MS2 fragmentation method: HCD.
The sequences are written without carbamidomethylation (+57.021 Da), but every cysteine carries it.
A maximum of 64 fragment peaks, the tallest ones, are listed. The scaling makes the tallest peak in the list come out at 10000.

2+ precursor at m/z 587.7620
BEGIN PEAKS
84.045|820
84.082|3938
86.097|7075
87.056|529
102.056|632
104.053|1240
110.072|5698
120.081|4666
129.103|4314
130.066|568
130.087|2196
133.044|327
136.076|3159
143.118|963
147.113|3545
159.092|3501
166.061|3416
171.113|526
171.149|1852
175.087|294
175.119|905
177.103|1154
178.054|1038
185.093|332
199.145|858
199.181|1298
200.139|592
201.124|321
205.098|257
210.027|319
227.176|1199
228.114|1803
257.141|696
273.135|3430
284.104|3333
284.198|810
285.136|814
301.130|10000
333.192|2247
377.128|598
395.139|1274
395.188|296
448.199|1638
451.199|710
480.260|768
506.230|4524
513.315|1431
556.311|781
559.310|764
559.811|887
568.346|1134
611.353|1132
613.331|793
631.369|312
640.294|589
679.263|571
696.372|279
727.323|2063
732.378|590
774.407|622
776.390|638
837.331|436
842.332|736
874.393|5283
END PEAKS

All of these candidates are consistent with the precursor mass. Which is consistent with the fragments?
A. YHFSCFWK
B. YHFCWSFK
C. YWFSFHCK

Candidate A, YHFSCFWK. The b and y ions that match come to 10 for A, 6 for B and 2 for C.

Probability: 99%
Assignments: 84.082 imm K-NH3 | 110.072 imm H | 120.081 imm F | 129.103 y1-H2O | 130.087 y1-NH3 | 133.044 imm C(cam) | 136.076 imm Y | 147.113 y1 | 159.092 imm W | 257.141 int(HF-CO) | 273.135 a2 | 285.136 int(HF) | 301.130 b2 | 333.192 y2 | 377.128 int(FSC-H2O) | 395.139 int(FSC) | 448.199 b3 | 480.260 y3 | 506.230 y7^2 | 640.294 y4 | 727.323 y5 | 842.332 b6 | 874.393 y6